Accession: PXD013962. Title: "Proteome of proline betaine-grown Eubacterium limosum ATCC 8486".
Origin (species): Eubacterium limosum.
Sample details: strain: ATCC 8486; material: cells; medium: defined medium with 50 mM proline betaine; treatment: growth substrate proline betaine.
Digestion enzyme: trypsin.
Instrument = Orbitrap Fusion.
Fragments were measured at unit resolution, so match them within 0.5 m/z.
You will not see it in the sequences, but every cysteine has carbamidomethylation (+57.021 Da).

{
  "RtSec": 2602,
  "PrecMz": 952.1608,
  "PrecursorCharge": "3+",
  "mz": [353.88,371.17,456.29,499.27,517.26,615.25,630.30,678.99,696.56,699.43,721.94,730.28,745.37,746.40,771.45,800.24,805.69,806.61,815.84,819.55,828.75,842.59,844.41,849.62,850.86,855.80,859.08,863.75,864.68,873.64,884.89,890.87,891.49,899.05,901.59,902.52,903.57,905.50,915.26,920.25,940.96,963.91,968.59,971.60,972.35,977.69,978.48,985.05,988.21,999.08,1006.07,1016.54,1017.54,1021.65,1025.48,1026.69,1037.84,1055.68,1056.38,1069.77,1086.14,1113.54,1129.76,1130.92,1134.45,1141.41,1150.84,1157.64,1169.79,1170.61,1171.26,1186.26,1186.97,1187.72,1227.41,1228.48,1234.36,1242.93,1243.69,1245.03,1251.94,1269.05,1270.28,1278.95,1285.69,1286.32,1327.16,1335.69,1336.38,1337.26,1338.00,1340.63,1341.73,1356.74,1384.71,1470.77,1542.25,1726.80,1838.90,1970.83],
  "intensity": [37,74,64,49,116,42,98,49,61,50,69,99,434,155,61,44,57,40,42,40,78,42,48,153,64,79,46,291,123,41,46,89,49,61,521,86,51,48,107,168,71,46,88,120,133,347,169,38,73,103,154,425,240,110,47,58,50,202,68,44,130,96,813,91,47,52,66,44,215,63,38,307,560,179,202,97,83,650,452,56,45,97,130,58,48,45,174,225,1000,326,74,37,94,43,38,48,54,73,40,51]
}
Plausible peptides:
#1 ALN[Deamidated]ALNSEVLEDLDKVIDGVDLDNIR (0.25)
#2 ALNALN[Deamidated]SEVLEDLDKVIDGVDLDNIR (0.05)
Labelled peaks under the best match:
* 371.17 = b(4)
* 499.27 = y(4)-H2O
* 517.26 = y(4)
* 630.30 = y(5)
* 678.99 = y(12)²⁺
* 745.37 = y(6)
* 746.40 = y(6) iso1
* 844.41 = y(7)
* 863.75 = b(16)²⁺
* 890.87 = y(24)³⁺
* 901.59 = y(8)
* 902.52 = y(8) iso1
* 915.26 = y(16)²⁺
* 920.25 = b(17)²⁺
* 968.59 = b(18)-H2O²⁺
* 971.60 = y(17)²⁺
* 977.69 = b(18)²⁺
* 1006.07 = b(19)²⁺
* 1016.54 = y(9)
* 1017.54 = y(9) iso1
* 1026.69 = b(10)
* 1055.68 = b(20)²⁺
* 1113.54 = b(21)²⁺
* 1129.76 = y(10)
* 1130.92 = y(10) iso1
* 1169.79 = b(22)²⁺
* 1186.26 = y(21)²⁺
* 1227.41 = b(23)²⁺
* 1242.93 = y(22)²⁺
* 1335.69 = y(24)²⁺
* 1356.74 = y(12)
* 1838.90 = b(17)